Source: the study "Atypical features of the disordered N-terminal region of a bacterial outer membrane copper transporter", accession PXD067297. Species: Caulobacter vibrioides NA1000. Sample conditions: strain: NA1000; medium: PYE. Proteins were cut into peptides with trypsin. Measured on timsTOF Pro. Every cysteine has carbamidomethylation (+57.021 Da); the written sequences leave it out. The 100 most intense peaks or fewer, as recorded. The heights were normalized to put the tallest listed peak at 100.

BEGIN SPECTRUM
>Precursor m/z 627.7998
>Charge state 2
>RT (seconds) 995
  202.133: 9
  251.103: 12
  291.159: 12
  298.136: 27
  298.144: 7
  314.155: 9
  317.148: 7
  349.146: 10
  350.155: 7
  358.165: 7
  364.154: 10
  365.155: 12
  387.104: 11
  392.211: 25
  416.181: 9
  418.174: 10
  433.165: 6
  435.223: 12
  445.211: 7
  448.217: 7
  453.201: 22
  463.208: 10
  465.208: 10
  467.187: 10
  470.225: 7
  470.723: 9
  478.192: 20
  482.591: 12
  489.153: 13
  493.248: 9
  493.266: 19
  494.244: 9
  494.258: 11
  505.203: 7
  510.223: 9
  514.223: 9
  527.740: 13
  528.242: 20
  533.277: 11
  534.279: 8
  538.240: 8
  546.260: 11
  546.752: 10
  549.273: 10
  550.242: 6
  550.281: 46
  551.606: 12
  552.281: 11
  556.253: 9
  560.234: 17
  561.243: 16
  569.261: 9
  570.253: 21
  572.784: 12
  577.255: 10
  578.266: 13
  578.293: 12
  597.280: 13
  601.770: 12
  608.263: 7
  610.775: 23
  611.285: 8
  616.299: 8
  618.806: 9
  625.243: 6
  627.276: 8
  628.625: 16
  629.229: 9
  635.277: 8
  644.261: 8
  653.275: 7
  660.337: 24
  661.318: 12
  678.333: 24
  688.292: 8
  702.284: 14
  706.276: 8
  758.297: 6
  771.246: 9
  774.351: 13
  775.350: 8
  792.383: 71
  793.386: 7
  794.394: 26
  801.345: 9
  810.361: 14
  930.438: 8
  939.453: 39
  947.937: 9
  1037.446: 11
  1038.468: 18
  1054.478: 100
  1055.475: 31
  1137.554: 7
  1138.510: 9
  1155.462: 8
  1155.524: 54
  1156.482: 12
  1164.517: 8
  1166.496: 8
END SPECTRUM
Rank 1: VTDFNQGTTSGK [99%]
Modifications: none
Elemental formula: C52H83N15O21
Intensity explained: 46%
Backbone bonds with an ion: 8 of 11
Protein: TonB-dependent receptor (CCNA_01859, A0A0H3C8C8)
Protein's organism: Caulobacter vibrioides
Cleavage: one end was not made by the enzyme
Order not fixed by the main ion series: T9-K12
Assignments: 298.136 b3-H2O, 392.211 y4, 435.223 a4, 445.211 b4-H2O, 463.208 b4, 470.225 y9(2+), 478.192 internal TDFN, 493.266 y5, 505.203 internal DFNQ, 527.740 y10(2+), 550.281 y6, 560.234 b5-NH3, 569.261 y11-H2O(2+), 577.255 b5, 578.266 y11(2+), 618.806 precursor-H2O(2+), 660.337 y7-H2O, 661.318 y7-NH3, 678.333 y7, 688.292 b6-NH3, 792.383 y8, 793.386 y8 iso1, 939.453 y9, 1037.446 y10-NH3, 1054.478 y10, 1055.475 y10 iso1, 1138.510 y11-NH3, 1155.524 y11